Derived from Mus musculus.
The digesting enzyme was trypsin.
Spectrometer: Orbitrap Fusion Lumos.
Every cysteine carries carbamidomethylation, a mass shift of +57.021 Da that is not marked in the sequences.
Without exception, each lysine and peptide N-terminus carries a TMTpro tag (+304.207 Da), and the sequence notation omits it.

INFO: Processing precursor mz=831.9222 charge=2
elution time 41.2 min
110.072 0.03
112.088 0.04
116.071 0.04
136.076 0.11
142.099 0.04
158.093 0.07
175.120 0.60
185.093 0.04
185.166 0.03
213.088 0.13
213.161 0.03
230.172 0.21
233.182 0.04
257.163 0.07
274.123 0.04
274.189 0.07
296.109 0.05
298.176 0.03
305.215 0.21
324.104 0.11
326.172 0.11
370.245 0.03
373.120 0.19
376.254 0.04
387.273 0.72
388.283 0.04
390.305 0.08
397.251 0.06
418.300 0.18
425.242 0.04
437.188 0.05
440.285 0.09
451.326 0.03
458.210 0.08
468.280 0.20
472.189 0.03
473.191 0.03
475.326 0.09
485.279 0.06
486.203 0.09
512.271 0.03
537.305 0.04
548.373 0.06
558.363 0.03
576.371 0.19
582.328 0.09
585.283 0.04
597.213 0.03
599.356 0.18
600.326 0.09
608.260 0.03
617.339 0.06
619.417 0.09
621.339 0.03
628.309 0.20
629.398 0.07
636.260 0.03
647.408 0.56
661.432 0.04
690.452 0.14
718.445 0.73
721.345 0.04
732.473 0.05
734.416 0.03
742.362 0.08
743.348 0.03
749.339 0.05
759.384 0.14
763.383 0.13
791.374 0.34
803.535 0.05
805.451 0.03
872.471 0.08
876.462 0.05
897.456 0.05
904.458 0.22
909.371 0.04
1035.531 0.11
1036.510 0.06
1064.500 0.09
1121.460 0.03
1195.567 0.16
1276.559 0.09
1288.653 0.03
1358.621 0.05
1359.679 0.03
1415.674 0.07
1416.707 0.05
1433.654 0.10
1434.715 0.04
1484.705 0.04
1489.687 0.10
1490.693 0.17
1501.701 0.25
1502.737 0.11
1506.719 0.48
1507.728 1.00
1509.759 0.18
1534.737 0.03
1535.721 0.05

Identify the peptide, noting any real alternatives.
1. YCYICPDIVR - 0.99

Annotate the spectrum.
387.273 is y3, 175.120 is y1, 791.374 is b3, 904.458 is b4, 305.215 is cleaved tag, 468.280 is b1, 628.309 is b2, 373.120 is CPD internal, 599.356 is y5, 1195.567 is y9, 759.384 is y6, 763.383 is a3, 326.172 is PDI internal, 1035.531 is y8, 136.076 is imm Y, 486.203 is ICPD internal, 440.285 is a1, 582.328 is y5-NH3, 1276.559 is b7, 1064.500 is b5, 872.471 is y7, 742.362 is y6-NH3, 274.189 is y2, 158.093 is y1-NH3, 257.163 is y2-NH3, 485.279 is y4-NH3, 437.188 is CYI internal, 876.462 is a4, 112.088 is imm R-NH3, 425.242 is PDIV internal, 370.245 is y3-NH3

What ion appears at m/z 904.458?
m/z 904.458 is labelled b4, which refers to the first 4 residues (YCYI), charge 1+.

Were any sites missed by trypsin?
Missed cleavages: none.

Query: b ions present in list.
b1, b2, b3, b4, b5 and b7.

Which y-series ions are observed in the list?
y1, y2, y3, y5, y6, y7, y8 and y9.